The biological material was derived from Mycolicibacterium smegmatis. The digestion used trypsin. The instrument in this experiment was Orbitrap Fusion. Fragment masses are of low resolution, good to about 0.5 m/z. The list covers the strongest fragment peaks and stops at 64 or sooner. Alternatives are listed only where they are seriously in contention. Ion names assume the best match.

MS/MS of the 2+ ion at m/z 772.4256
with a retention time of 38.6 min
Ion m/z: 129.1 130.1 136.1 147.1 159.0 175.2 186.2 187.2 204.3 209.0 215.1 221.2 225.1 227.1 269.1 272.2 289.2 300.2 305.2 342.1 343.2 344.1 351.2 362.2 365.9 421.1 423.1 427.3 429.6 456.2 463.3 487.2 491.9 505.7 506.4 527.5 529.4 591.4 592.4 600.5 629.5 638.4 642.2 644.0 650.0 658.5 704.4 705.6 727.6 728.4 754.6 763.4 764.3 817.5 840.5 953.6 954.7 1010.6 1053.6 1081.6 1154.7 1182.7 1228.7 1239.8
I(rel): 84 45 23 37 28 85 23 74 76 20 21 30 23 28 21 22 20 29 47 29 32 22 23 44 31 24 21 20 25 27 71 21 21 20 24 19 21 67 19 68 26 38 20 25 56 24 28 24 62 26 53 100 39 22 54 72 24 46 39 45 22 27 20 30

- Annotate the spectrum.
  y1 = 147.1, y2 = 204.3, y3 = 305.2, y4 = 362.2, y5 = 463.3, y7 = 591.4, y8 = 704.4, y9 = 817.5, y13²⁺ = 644.0, b2 = 129.1, b5 = 529.4, b7 = 727.6, b8 = 840.5, b9 = 953.6, b10 = 1010.6, b11 = 1081.6, b12 = 1182.7, b13 = 1239.8, y2-H2O = 186.2, y2-NH3 = 187.2, a12 = 1154.7, prec-H2O²⁺ = 763.4, y7 M+1 = 592.4, b7 M+1 = 728.4, b9 M+1 = 954.7

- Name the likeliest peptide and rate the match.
  - AGERDVVLLGATGTGK: 0.99

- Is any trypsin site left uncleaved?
  1 in total, after R4.

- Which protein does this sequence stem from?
  UvrABC system protein B (uvrB, A0QYX0), residues 70 to 85.

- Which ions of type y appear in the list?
  y1, y2, y3, y4, y5, y7, y8, y9 and y13.

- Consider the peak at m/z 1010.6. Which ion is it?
  The ion b10 gives the peak at m/z 1010.6; it corresponds to the first 10 residues (AGERDVVLLG), charge 1+.